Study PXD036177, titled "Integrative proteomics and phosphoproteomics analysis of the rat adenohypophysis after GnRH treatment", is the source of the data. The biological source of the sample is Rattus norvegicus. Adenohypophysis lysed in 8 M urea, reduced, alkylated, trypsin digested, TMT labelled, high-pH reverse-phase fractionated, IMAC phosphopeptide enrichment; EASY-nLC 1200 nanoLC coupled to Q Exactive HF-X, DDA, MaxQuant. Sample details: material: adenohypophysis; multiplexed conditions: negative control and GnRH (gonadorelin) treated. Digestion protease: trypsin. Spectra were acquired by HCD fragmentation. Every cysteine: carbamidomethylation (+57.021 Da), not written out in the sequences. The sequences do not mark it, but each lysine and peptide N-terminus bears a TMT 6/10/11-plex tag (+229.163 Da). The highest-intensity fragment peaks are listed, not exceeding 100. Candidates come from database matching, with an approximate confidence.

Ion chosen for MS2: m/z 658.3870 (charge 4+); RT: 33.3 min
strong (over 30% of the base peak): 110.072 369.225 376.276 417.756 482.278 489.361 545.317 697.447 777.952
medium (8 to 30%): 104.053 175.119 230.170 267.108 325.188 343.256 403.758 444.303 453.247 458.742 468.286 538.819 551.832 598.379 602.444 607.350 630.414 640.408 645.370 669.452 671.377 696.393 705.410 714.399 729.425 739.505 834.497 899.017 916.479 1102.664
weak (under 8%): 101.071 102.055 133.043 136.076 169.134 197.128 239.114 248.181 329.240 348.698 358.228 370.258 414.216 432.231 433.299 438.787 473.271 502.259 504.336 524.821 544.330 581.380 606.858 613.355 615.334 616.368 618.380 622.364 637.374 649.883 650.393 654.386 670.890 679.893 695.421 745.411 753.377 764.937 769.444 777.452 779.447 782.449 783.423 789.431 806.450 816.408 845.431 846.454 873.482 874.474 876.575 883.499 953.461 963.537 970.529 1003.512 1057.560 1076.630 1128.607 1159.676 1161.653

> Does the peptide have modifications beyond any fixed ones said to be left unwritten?
No reportable modification.

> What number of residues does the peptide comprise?
A total of 19 residues.

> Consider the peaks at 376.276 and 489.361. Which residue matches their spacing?
Subtraction gives 113.085, which matches the residue mass of leucine or isoleucine (L/I) (113.084).

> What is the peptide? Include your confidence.
1) LTPGVHELPVQQPEHHILK (prob. 99%)

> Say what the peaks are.
imm. Q	101.071
imm. E	102.055
imm. H	110.072
PV-CO internal	169.134
PV internal	197.128
intact tag	230.170
HE-CO internal	239.114
HE internal	267.108
PVQ internal	325.188
b1	343.256
y4(2+)	370.258
y1	376.276
b6(2+)	417.756
y5(2+)	438.787
b2	444.303
PVQQ internal	453.247
b7-H2O(2+)	473.271
b7(2+)	482.278
y2	489.361
b8(2+)	538.819
y7(2+)	551.832
b4	598.379
y3	602.444
y8-H2O(2+)	606.858
y8-NH3(2+)	607.350
y14(3+)	645.370
a5	669.452
y9-H2O(2+)	670.890
y9-NH3(2+)	671.377
y9(2+)	679.893
b5	697.447
y10(2+)	729.425
y4	739.505
b12(2+)	764.937
y11-NH3(2+)	769.444
y11(2+)	777.952
b6	834.497
y13(2+)	899.017
b7	963.537
b8	1076.630
y7	1102.664
Likely interfering peptide: ILCEQCMTSNQK/3 at m/z 657.34, with y2 504.336, b3 616.368, y3 618.380, y4 705.410, b4 745.411